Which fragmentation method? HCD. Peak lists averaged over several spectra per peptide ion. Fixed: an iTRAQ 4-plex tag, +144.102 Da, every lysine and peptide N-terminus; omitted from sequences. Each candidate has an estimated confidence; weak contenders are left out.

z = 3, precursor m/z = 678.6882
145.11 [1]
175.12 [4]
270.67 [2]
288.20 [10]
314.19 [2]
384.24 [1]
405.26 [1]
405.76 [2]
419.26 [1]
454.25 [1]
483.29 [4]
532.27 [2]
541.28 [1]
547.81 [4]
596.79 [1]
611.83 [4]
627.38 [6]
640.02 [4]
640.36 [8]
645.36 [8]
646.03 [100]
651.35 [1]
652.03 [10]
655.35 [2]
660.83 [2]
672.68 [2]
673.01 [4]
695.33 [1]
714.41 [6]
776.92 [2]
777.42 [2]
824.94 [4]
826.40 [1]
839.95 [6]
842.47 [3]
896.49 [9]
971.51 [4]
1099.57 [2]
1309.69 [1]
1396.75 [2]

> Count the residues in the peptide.
The peptide is 16 residues long.

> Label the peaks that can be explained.
175.12,y1 +R
288.20,y2 +L
627.38,y5 +PLE
314.19,y5++
714.41,y6 +S
842.47,y7 +Q
971.51,y8 +E
1099.57,y9 +Q
776.92,y13++
532.27,b8++
596.79,b9++ +E
660.83,b10++ +Q
839.95,y15-H3PO4++
384.24,b3-H3PO4
270.67,b4-H3PO4++
419.26,b7-H3PO4++
483.29,b8-H3PO4++
547.81,b9-H3PO4++
611.83,b10-H3PO4++
1309.69,b11-H3PO4
655.35,b11-H3PO4++
695.33,b11-H2O++
824.94,b14-H3PO4++
646.03,prec-H3PO4+++
672.68,prec-H2O+++
673.01,prec-NH3+++
145.11,intact tag
777.42,y13++ M+1

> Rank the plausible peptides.
LGS[+79.9663]RPSIQEQSPLELR
Reliability: very strong, 99%
Not ruled out: none in contention